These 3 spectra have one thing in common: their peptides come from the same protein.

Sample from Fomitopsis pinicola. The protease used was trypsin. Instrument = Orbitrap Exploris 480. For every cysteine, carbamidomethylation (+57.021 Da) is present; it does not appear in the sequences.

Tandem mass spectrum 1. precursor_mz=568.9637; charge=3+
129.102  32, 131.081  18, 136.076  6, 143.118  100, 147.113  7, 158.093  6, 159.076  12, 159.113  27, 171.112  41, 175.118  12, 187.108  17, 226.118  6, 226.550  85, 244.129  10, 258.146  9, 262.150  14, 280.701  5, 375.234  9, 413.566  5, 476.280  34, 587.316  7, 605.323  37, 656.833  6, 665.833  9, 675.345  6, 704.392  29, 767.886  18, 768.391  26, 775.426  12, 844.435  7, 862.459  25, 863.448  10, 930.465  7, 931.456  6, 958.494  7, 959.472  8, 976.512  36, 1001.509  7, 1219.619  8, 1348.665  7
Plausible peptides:
* AVSVEDKNSAVETISR (0.99)
Fragment assignments: 131.081 is int(SA-CO); 143.118 is a2; 158.093 is y1-NH3; 159.076 is int(SA); 159.113 is int(VS-CO); 171.112 is b2; 175.118 is y1; 187.108 is int(VS); 244.129 is int(DK); 258.146 is b3; 262.150 is y2; 375.234 is y3; 476.280 is y4; 587.316 is y5-H2O; 605.323 is y5; 665.833 is b13^2+; 704.392 is y6; 767.886 is y14^2+; 768.391 is y14^2+ M+1; 775.426 is y7; 862.459 is y8; 930.465 is b9; 958.494 is y9-H2O; 959.472 is y9-NH3; 976.512 is y9; 1219.619 is y11; 1348.665 is y12

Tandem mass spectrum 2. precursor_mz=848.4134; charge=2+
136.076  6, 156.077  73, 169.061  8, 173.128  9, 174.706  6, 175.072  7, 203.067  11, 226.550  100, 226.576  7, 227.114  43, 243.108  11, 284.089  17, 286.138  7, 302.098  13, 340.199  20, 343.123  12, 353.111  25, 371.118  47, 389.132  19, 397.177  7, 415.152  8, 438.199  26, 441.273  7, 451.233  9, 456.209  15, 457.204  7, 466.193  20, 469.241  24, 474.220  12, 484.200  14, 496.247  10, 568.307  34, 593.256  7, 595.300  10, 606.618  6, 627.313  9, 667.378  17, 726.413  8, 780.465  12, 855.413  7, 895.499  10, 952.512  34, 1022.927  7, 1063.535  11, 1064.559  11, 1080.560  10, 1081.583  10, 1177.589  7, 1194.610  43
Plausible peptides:
* EGDSINQGDLVVEIAH (0.99)
Fragment assignments: 156.077 is y1; 169.061 is b2-H2O; 175.072 is int(DS-CO); 203.067 is int(DS); 227.114 is y2; 243.108 is int(NQ); 284.089 is b3-H2O; 286.138 is int(GDL); 302.098 is b3; 340.199 is y3; 371.118 is b4-H2O; 389.132 is b4; 441.273 is int(LVVE); 451.233 is y4-H2O; 469.241 is y4; 484.200 is b5-H2O; 568.307 is y5; 667.378 is y6; 780.465 is y7; 895.499 is y8; 952.512 is y9; 1063.535 is y10-NH3; 1080.560 is y10; 1177.589 is y11-NH3; 1194.610 is y11

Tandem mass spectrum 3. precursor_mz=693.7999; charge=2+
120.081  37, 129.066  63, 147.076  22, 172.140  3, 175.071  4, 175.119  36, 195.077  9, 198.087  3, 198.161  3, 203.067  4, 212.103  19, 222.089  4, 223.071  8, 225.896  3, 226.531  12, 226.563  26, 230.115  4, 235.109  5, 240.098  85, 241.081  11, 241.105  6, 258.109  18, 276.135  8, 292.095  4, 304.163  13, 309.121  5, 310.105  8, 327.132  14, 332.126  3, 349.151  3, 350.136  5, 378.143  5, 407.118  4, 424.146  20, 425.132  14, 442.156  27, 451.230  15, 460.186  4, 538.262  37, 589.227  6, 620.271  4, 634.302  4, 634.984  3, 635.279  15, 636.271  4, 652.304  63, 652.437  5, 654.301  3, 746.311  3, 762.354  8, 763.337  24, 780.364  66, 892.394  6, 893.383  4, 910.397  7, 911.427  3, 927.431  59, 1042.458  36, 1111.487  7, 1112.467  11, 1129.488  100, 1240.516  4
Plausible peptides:
* EQSDFQNSFER (0.99)
Fragment assignments: 120.081 is imm(F); 175.071 is int(SD-CO); 175.119 is y1; 203.067 is int(SD); 230.115 is a2; 235.109 is int(SF); 240.098 is b2-H2O; 241.081 is b2-NH3; 258.109 is b2; 276.135 is int(FQ); 304.163 is y2; 327.132 is b3-H2O; 332.126 is int(SDF-H2O); 349.151 is int(NSF); 350.136 is int(SDF); 442.156 is b4-H2O; 451.230 is y3; 538.262 is y4; 589.227 is b5-H2O; 620.271 is y10-H2O^2+; 635.279 is y5-NH3; 652.304 is y5; 762.354 is y6-H2O; 763.337 is y6-NH3; 780.364 is y6; 910.397 is y7-NH3; 927.431 is y7; 1042.458 is y8; 1111.487 is y9-H2O; 1112.467 is y9-NH3; 1129.488 is y9; 1240.516 is y10-NH3

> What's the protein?
Pyruvate carboxylase (FOMPIDRAFT_1023509, S8FHS0, Fomitopsis schrenkii).

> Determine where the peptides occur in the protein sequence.
EQSDFQNSFER (220-230), AVSVEDKNSAVETISR (1108-1123), EGDSINQGDLVVEIAH (1185-1200).

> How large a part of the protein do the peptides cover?
Sequence coverage is 4% (43 of 1200 residues).